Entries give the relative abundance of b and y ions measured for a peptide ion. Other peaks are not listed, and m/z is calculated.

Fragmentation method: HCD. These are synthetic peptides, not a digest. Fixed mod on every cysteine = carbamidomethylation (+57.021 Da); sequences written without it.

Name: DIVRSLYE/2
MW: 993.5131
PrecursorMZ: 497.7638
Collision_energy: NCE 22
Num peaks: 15
148.06 63 y(1)+
229.12 29 b(2)+
311.12 60 y(2)+
328.19 3 b(3)+
342.71 5 b(6)++
383.71 2 y(6)++
424.24 6 b(7)++
440.25 2 y(7)++
484.29 8 b(4)+
511.24 3 y(4)+
571.32 4 b(5)+
667.34 20 y(5)+
684.40 100 b(6)+
766.41 86 y(6)+
847.47 85 b(7)+

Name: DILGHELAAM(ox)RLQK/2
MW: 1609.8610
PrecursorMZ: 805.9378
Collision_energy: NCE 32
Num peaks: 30
147.11 21 y(1)+
229.12 89 b(2)+
275.17 12 y(2)+
342.20 15 b(3)+
388.26 10 y(3)+
399.22 9 b(4)+
536.28 74 b(5)+
538.30 6 y(9)++
544.36 18 y(4)+
606.83 64 y(10)++
612.31 9 b(11)++
635.34 68 y(11)++
665.33 100 b(6)+
668.86 12 b(12)++
691.39 15 y(5)+
691.88 52 y(12)++
732.89 35 b(13)++
748.42 20 y(13)++
762.43 37 y(6)+
778.41 44 b(7)+
833.47 57 y(7)+
849.45 32 b(8)+
920.48 15 b(9)+
946.55 64 y(8)+
1067.52 5 b(10)+
1075.59 56 y(9)+
1212.65 13 y(10)+
1223.62 8 b(11)+
1269.67 26 y(11)+
1382.76 5 y(12)+

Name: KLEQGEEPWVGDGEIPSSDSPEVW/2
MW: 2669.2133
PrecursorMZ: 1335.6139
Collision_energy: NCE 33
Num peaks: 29
205.10 17 y(1)+
242.19 3 b(2)+
304.17 40 y(2)+
371.23 7 b(3)+
433.21 1 y(3)+
499.29 5 b(4)+
530.26 95 y(4)+
617.29 17 y(5)+
685.35 20 b(6)+
713.34 3 b(13)++
732.32 1 y(6)+
777.86 2 b(14)++
814.39 71 b(7)+
819.35 2 y(7)+
834.40 2 b(15)++
906.38 2 y(8)+
911.45 4 b(8)+
1003.44 100 y(9)+
1070.99 1 b(20)++
1097.53 17 b(9)+
1116.52 7 y(10)+
1196.59 38 b(10)+
1253.62 4 b(11)+
1302.58 1 y(12)+
1368.64 8 b(12)+
1425.66 1 b(13)+
1474.63 1 y(14)+
1554.71 5 b(14)+
1667.79 4 b(15)+

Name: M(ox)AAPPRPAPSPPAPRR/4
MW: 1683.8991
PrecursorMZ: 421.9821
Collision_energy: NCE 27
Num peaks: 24
175.12 2 y(1)+
214.64 1 y(3)++
219.08 13 b(2)+
290.12 7 b(3)+
293.17 1 y(8)+++
298.68 1 y(5)++
347.21 7 y(6)++
349.20 1 y(10)+++
390.73 1 y(7)++
428.27 3 y(3)+
433.59 10 y(12)+++
439.25 4 y(8)++
465.94 100 y(13)+++
474.77 1 y(9)++
489.62 51 y(14)+++
496.75 1 b(10)++
499.31 1 y(4)+
513.30 24 y(15)+++
523.30 7 y(10)++
596.36 4 y(5)+
649.88 2 y(12)++
693.42 1 y(6)+
698.40 1 y(13)++
780.45 1 y(7)+